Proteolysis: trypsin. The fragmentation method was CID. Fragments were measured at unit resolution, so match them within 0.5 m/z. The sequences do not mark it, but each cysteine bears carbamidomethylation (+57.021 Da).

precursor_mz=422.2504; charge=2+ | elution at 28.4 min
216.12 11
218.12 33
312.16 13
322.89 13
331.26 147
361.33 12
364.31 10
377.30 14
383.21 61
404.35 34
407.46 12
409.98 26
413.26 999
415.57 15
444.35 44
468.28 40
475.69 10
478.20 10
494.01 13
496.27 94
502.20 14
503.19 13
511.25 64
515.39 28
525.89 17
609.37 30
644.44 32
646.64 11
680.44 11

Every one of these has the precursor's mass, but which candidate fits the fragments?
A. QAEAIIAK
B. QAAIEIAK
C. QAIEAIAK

QAEAIIAK (A).

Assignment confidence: confident
Marked peaks: 413.26 is parent-H2O^2+, 331.26 is y3, 496.27 is b5-NH3, 383.21 is b4-NH3, 444.35 is y4, 218.12 is y2, 644.44 is y6, 609.37 is b6-NH3, 515.39 is y5